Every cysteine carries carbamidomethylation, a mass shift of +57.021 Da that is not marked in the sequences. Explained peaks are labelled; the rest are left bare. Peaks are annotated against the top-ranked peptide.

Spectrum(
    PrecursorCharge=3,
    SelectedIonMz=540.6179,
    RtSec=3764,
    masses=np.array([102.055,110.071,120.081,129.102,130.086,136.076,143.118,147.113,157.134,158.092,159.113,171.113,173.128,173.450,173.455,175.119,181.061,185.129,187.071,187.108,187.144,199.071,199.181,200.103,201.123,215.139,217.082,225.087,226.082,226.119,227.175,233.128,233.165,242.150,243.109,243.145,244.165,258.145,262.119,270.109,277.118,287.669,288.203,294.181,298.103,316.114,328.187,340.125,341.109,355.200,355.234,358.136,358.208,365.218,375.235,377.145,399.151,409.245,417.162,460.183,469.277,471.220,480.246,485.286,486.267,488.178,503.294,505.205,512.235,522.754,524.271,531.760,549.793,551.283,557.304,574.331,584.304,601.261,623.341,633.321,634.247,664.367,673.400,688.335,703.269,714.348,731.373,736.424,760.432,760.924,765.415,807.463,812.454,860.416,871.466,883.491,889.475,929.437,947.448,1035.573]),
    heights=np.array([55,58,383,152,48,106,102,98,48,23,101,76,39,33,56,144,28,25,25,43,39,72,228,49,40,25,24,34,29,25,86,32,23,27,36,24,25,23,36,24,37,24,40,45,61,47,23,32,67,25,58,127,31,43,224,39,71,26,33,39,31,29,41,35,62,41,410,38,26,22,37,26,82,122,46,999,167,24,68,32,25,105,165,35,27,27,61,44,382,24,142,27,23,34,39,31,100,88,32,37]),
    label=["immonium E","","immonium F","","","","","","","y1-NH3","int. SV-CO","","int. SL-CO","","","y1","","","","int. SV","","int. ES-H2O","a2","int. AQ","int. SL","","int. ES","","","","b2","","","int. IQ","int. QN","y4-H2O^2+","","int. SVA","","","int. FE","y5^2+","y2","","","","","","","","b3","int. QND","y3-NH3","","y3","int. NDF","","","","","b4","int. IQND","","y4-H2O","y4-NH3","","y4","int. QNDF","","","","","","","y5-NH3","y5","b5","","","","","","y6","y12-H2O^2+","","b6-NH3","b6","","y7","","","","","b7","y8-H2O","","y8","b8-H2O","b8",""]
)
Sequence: LIQNDFESVAQSLR [firm]
Modified residues: none; Elemental formula: C70H114N20O24; Precursor error: +0.2 ppm; Intensity explained: 64%; Bond coverage: 12 of 13; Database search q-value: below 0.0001; Source protein: Serine--tRNA ligase (serS, A0AA86DYW1); Order not fixed by the main ion series: none
Probable co-eluting peptide: VAGDKIDLAIVDYVK/3 at m/z 540.31, with y1 (147.113), b2 (171.113), y3 (409.245), y4 (524.271), y5 (623.341), y6 (736.424), y7 (807.463), b8 (812.454), b9 (883.491), y9 (1035.573)

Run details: Species in the dataset: Sulfurospirillum multivorans and Sulfurospirillum cavolei NBRC 109482. Conditions of this sample: material: cells; extract: crude extract, short SDS gel cleanup. Digestion was done with trypsin. The instrument in this experiment was Orbitrap Fusion; ions were fragmented by HCD.